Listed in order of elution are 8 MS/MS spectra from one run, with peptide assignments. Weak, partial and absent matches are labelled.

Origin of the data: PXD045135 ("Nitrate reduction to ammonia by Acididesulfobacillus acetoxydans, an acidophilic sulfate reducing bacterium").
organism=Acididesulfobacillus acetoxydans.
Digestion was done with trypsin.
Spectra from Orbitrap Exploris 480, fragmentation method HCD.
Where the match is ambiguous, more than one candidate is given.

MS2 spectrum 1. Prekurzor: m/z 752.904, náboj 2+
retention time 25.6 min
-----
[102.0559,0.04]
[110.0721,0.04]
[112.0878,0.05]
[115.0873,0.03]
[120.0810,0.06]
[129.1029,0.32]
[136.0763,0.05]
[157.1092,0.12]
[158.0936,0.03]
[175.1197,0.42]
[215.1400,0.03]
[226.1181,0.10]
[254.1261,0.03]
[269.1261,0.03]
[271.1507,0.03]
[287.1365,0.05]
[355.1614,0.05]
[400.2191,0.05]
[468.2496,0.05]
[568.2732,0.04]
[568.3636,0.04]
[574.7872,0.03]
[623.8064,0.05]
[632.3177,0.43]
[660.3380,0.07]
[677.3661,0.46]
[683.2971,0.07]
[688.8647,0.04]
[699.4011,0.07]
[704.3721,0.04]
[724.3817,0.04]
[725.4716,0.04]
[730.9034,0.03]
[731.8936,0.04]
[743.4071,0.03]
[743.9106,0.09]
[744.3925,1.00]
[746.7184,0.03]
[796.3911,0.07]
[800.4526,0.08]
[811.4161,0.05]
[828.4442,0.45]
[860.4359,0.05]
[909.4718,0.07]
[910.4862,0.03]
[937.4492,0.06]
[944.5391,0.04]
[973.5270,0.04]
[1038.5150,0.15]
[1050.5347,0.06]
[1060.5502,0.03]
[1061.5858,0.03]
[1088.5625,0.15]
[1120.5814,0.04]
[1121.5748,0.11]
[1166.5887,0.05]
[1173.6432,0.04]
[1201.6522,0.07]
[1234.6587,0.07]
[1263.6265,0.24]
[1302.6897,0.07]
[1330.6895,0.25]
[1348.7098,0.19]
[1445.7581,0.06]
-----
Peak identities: y(1) +R at 175.1197, y(5) at 677.3661, y(7) +ME at 937.4492, y(8) +L at 1050.5347, y(9) +A at 1121.5748, y(10) +L at 1234.6587, y(11) +N at 1348.7098, b(2) +RN at 271.1507, b(5) +LAL at 568.3636, b(6) +M at 699.4011, b(7) +E at 828.4442, b(9) +PY at 1088.5625, b(10) +L at 1201.6522, b(11) +E at 1330.6895, y(1)-H2O at 157.1092, y(1)-NH3 at 158.0936, y(2)-NH3 at 287.1365, y(3)-NH3 at 400.2191, y(5)-NH3 at 660.3380, b(2)-NH3 at 254.1261, b(7)-NH3 at 811.4161, a(7) at 800.4526, a(11) at 1302.6897, parent-NH3 2+ at 744.3925, imm(E) at 102.0559, imm(R-NH3) at 112.0878, imm(Y) at 136.0763
First choice: RNLALMEPYLER 99%
Calculated monoisotopic mass: 1503.7868 Da; Cleavages seen: 10 of 11; Protein: 4Fe-4S ferredoxin, iron-sulphur binding, conserved site (DEACI_1303, A0A8S0X498); Protein's organism: Acididesulfobacillus acetoxydans; Residues the ladder does not order: P8-Y9
Probable co-eluting peptide: KLPQELIDTYER, charge 2, m/z 752.91; its peaks: y(4) at 568.2732, y(6) at 796.3911, y(7) at 909.4718, y(8) at 1038.5150, y(10) at 1263.6265

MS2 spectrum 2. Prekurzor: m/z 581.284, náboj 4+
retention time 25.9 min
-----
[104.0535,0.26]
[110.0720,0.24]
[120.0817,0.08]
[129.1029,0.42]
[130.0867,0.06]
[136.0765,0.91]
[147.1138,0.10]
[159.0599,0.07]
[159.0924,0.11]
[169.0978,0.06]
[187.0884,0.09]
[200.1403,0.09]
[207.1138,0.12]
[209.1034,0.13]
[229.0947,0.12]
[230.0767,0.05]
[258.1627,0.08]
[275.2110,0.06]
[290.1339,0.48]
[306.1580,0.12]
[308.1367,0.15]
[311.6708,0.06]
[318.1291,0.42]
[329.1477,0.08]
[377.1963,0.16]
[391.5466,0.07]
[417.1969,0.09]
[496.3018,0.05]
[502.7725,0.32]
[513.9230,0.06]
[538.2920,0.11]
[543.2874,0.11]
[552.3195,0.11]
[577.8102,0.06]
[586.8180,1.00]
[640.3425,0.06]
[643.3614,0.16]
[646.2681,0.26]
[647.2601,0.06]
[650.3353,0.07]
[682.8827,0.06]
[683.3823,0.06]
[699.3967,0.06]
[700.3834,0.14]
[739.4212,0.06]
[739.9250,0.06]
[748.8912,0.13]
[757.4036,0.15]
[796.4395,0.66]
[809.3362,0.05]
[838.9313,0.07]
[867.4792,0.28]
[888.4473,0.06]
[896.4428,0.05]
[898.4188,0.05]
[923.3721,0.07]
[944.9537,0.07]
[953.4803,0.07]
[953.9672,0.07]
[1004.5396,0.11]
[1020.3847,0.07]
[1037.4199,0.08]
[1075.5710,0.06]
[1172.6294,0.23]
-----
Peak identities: y(1) +K at 147.1138, y(2) +K at 275.2110, y(5) +GGY at 552.3195, y(7) +PF at 796.4395, y(8) +A at 867.4792, y(9) +H at 1004.5396, y(9) 2+ at 502.7725, y(10) +A at 1075.5710, y(10) 2+ at 538.2920, y(11) +P at 1172.6294, y(11) 2+ at 586.8180, y(11) 3+ at 391.5466, y(12) 2+ +L at 643.3614, y(13) 2+ +N at 700.3834, y(14) 2+ +N at 757.4036, y(15) 2+ +Y at 838.9313, y(16) 2+ +D at 896.4428, y(17) 2+ +N at 953.4803, b(2) +MW at 318.1291, b(3) +V at 417.1969, b(5) +ND at 646.2681, b(6) +Y at 809.3362, b(7) +N at 923.3721, b(8) +N at 1037.4199, y(1)-H2O at 129.1029, y(1)-NH3 at 130.0867, y(14)-NH3 2+ at 748.8912, y(17)-NH3 2+ at 944.9537, b(8)-NH3 at 1020.3847, a(2) at 290.1339, int. PA at 169.0978, int. AH at 209.1034, int. NN at 229.0947, int. ND at 230.0767, int. PAH at 306.1580, int. VND at 329.1477, int. PAHA at 377.1963, int. PFGGYK at 650.3353, imm(M) at 104.0535, imm(H) at 110.0720, imm(F) at 120.0817, imm(Y) at 136.0765, imm(W) at 159.0924
First choice: MWVNDYNNLPAHAPFGGYKK 99%
Calculated monoisotopic mass: 2321.1052 Da; Cleavages seen: 15 of 19; Protein: Aldehyde dehydrogenase B (DEACI_0771, A0A8S0WW96); Protein's organism: Acididesulfobacillus acetoxydans; Residues the ladder does not order: M1-W2, P14-F15, G16-Y18

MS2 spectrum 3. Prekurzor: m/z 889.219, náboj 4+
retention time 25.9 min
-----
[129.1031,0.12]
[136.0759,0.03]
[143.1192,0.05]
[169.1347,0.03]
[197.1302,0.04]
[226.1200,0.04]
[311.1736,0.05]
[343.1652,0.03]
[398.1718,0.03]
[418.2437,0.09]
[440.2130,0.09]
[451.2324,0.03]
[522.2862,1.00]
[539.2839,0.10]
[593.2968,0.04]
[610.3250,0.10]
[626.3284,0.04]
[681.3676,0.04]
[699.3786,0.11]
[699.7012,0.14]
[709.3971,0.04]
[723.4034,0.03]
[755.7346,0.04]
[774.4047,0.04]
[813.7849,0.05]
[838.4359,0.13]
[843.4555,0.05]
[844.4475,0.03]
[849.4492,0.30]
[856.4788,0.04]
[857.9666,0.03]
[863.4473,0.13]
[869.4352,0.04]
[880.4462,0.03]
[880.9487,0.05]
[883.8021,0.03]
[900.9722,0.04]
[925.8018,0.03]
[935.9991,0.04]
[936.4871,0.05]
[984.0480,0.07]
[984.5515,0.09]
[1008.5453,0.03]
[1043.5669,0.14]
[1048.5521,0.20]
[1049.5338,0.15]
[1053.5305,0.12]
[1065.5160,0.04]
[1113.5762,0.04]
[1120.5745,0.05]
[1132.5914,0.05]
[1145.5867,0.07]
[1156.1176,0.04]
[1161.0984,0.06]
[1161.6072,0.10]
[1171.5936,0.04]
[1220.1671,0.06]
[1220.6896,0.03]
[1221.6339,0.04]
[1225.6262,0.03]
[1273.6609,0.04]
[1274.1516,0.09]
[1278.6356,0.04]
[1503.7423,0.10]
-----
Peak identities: y(4) at 418.2437, y(10) at 1043.5669, y(10) 2+ at 522.2862, y(18) 2+ at 935.9991, y(20) 2+ +PQ at 1048.5521, y(22) 2+ +PA at 1132.5914, y(23) 2+ +G at 1161.0984, y(23) 3+ at 774.4047, y(26) 2+ +PGA at 1273.6609, y(26) 3+ at 849.4492, y(35) 3+ at 1161.6072, b(6) at 610.3250, b(7) +V at 709.3971, b(10) +ALD at 1008.5453, b(6)-NH3 at 593.2968, b(12)-NH3 at 1145.5867, a(2) at 143.1192, int. VP-CO at 169.1347, int. VP at 197.1302, int. PQ at 226.1200, int. PVN at 311.1736, int. VNE at 343.1652, int. PGAGPA at 451.2324, int. PVNEV at 539.2839, int. PRTVGD at 626.3284, y(26) 2+ isotope at 1274.1516
First choice: AVPVNEVALDPGAGPAPQADLDAKVDPRTVGDSGVR 90%
Calculated monoisotopic mass: 3552.8172 Da; Cleavages seen: 10 of 35; Protein: UPF0251 protein DEACI_1024 (DEACI_1024, A0A8S0WWQ1); Protein's organism: Acididesulfobacillus acetoxydans; Residues the ladder does not order: V2-E6, A8-D10, P11-A13, P15-A16, P17-Q18, A19-D26, P27-D32, S33-R36

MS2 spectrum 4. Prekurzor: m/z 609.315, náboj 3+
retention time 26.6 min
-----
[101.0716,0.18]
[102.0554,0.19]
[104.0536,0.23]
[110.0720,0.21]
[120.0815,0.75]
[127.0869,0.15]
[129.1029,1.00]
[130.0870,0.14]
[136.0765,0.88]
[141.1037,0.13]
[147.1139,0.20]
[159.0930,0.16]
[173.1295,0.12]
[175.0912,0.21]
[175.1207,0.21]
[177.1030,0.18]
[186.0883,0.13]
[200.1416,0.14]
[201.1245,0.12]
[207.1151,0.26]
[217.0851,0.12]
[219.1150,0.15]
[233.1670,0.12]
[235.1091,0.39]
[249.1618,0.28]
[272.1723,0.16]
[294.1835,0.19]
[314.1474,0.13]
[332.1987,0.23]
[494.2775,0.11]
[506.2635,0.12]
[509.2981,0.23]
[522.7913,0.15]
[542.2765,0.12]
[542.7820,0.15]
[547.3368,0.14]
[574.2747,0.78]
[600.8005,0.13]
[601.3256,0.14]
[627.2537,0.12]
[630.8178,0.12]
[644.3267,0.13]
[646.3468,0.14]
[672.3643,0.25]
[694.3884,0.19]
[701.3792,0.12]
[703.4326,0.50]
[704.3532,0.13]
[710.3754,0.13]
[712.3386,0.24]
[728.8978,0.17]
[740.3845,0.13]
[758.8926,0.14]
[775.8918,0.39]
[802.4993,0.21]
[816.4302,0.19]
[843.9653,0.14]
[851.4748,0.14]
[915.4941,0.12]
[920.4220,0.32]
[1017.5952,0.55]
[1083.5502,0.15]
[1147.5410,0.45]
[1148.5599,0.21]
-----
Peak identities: y(1) +K at 147.1139, y(10) at 1147.5410, y(10) 2+ at 574.2747, y(11) 2+ +I at 630.8178, y(12) 2+ +F at 704.3532, b(2) +YA at 235.1091, b(14) 2+ at 775.8918, y(1)-H2O at 129.1029, y(1)-NH3 at 130.0870, y(10)-CH4SO at 1083.5502, y(10)-CH4SO 2+ at 542.2765, a(2) at 207.1151, int. LAF at 332.1987, imm(E) at 102.0554, imm(M) at 104.0536, imm(F) at 120.0815, imm(Y) at 136.0765, y(10)-CH4SO 2+ isotope at 542.7820
First choice: YALAFIPAEARAEM[Oxidation]EK 90%
Calculated monoisotopic mass: 1824.9080 Da; Cleavages seen: 6 of 15; Protein: YvlB/LiaX N-terminal domain-containing protein (DEACI_0703, A0A8S0WLK9); Protein's organism: Acididesulfobacillus acetoxydans; Residues the ladder does not order: Y1-A2, L3-A4, P7-M14
Probable co-eluting peptide: AGGQVTKLDKVMDLPAPYDKPGMEPDFK, charge 5, m/z 610.31; its peaks: b(3) at 186.0883, y(2) at 294.1835, b(4) at 314.1474, y(4) at 506.2635, y(8) at 920.4220

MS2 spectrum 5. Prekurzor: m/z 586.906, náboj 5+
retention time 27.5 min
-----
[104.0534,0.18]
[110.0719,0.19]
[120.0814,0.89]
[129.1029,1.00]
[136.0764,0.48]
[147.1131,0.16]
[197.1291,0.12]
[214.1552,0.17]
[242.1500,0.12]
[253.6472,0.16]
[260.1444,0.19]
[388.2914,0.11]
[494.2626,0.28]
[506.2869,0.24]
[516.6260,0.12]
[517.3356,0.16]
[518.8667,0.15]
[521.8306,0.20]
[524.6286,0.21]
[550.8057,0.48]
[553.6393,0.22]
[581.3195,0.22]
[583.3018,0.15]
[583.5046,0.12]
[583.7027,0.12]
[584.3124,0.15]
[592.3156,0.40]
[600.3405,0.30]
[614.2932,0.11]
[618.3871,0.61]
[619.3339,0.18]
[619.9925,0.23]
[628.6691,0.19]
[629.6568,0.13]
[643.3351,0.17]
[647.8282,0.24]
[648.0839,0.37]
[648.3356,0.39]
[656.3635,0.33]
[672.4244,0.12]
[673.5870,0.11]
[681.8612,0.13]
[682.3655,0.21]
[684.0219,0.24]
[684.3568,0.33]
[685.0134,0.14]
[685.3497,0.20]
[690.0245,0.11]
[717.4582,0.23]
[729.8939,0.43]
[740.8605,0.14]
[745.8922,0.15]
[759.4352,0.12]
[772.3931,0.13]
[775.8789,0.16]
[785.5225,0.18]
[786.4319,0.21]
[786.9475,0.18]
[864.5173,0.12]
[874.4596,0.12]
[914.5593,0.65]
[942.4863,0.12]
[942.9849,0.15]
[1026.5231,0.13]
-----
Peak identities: y(4) at 506.2869, y(4) 2+ at 253.6472, y(5) +H at 643.3351, y(6) +E at 772.3931, y(8) 2+ +SK at 494.2626, y(9) 2+ +L at 550.8057, y(10) 2+ +V at 600.3405, y(11) 2+ +Y at 681.8612, y(13) 2+ +GA at 745.8922, b(2) +QL at 242.1500, b(14)-NH3 2+ at 740.8605, b(15)-H2O 2+ at 775.8789, a(2) at 214.1552, parent-H2O 5+ at 583.3018, parent-NH3 5+ at 583.5046, imm(M) at 104.0534, imm(H) at 110.0719, imm(F) at 120.0814, imm(Y) at 136.0764, parent-NH3 5+ isotope at 583.7027, y(11) 2+ isotope at 682.3655
First choice: QLTPEM[Oxidation]AFHLGQAGAYVLSKEHPHPR 90%
Calculated monoisotopic mass: 2929.4657 Da; Cleavages seen: 9 of 25; Protein: Phosphoglucosamine mutase (glmM, A0A8S0WEQ4); Protein's organism: Acididesulfobacillus acetoxydans; Residues the ladder does not order: Q1-L2, T3-A13, G14-A15, S19-K20, P23-R26

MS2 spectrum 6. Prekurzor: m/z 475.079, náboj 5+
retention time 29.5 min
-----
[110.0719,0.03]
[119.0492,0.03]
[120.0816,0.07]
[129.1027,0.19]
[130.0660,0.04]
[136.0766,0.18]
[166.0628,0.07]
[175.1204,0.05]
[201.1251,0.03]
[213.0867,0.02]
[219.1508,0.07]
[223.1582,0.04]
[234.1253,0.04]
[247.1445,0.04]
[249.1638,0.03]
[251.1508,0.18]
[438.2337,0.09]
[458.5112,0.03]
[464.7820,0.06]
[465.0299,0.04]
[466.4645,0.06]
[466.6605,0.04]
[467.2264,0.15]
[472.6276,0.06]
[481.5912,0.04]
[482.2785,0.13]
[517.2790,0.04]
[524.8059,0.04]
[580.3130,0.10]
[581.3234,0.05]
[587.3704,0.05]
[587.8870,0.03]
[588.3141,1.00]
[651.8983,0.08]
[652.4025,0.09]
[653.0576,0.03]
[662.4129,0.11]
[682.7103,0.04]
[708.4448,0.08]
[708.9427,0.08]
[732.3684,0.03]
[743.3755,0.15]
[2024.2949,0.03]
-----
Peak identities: y(1) +R at 175.1204, y(10) 2+ at 587.3704, y(11) 2+ +E at 651.8983, y(12) 2+ +L at 708.4448, y(12) 3+ at 472.6276, b(4) at 517.2790, imm(Y) at 136.0766, y(11) 2+ isotope at 652.4025, y(12) 2+ isotope at 708.9427
First choice: TKWTPNDLLEALKAKPYVKR 90%
Calculated monoisotopic mass: 2370.3424 Da; Cleavages seen: 5 of 19; Protein: Protein FixC (DEACI_2543, A0A8S0VXG4); Protein's organism: Acididesulfobacillus acetoxydans; Residues the ladder does not order: T1-T4, P5-L8, A11-K19

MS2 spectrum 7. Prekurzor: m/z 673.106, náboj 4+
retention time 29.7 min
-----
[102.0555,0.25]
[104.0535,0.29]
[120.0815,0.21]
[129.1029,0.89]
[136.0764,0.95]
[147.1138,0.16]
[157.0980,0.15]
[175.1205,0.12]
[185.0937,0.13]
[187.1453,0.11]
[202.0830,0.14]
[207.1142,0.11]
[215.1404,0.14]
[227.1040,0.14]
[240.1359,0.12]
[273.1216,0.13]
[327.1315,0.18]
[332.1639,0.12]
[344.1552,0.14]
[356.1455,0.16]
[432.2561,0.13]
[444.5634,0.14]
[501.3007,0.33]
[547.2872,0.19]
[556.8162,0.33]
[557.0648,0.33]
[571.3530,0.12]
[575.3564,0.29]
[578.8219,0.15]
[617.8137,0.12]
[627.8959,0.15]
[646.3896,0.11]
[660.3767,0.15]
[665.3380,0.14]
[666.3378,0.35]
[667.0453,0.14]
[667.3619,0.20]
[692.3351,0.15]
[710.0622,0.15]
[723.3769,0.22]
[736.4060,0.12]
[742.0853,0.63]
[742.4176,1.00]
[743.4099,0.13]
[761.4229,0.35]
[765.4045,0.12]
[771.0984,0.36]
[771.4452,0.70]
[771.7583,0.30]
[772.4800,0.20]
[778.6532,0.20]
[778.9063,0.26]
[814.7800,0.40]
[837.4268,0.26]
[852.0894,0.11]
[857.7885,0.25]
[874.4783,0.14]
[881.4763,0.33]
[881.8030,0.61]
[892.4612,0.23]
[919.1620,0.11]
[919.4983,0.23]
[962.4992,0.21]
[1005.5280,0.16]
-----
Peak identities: y(1) +K at 147.1138, y(6) at 575.3564, y(7) +A at 646.3896, y(9) +NN at 874.4783, b(13) 2+ at 723.3769, b(15) 2+ +LD at 837.4268, y(1)-H2O at 129.1029, y(5)-NH3 at 501.3007, y(8)-H2O at 742.4176, y(8)-NH3 at 743.4099, y(19)-H2O 2+ at 919.4983, b(6)-H2O 2+ at 344.1552, int. GGS at 202.0830, int. AGGS at 273.1216, imm(E) at 102.0555, imm(M) at 104.0535
First choice: SEKTMQEKLAGELLDAANNAGGSVKK 60%; or something unlisted 40%

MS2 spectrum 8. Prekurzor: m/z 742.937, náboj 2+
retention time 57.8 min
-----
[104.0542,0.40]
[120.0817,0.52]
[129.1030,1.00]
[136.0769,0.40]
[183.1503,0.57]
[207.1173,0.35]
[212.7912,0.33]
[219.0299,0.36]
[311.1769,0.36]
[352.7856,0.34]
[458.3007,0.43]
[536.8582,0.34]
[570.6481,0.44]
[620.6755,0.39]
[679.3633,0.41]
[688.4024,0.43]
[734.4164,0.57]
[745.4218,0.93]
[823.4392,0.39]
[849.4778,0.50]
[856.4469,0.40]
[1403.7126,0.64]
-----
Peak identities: y(4) at 458.3007, parent-NH3 2+ at 734.4164, imm(M) at 104.0542
First choice: KNTLTMAPGLGLLR 60%; or something unlisted 40%